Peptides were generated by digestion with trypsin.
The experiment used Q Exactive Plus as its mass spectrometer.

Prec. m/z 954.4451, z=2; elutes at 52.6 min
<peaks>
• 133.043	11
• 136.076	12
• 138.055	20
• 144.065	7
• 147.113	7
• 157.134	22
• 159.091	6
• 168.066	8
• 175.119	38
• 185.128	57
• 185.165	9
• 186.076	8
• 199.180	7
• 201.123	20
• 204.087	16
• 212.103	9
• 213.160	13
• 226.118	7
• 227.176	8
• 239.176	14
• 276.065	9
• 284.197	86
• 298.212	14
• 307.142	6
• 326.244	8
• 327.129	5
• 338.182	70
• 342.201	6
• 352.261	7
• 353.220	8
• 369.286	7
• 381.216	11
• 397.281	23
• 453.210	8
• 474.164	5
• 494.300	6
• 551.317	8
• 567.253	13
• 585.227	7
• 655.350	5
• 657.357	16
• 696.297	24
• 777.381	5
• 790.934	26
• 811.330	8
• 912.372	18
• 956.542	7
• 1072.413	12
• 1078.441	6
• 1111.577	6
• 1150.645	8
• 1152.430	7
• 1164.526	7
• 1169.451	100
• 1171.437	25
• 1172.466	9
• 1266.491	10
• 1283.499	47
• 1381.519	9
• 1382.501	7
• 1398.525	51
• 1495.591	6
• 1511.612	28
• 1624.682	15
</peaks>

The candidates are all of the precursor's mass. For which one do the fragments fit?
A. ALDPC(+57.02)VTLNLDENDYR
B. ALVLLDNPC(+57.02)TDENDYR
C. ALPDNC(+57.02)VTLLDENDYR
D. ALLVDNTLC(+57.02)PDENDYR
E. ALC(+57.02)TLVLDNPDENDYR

Best fit: B
Series b and y, matched ions: 7 for A, 17 for B, 7 for C, 10 for D and 7 for E.

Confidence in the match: very strong, 99%
Peak identities:
133.043 imm C(cam)
136.076 imm Y
157.134 a2
175.119 y1
185.128 b2
185.165 internal-LV-28
199.180 internal-LL-28
212.103 internal-NP
213.160 internal-LV
227.176 internal-LL
284.197 b3
326.244 internal-LVL
327.129 internal-DNP
338.182 y2
342.201 internal-LLD
369.286 a4
397.281 b4
453.210 y3
474.164 internal-PC(+57.02)TD
567.253 y4
585.227 y9^2+
696.297 y5
811.330 y6
912.372 y7
1072.413 y8
1152.430 y9-17
1169.451 y9
1266.491 y10-17
1283.499 y10
1381.519 y11-17
1398.525 y11
1511.612 y12
1624.682 y13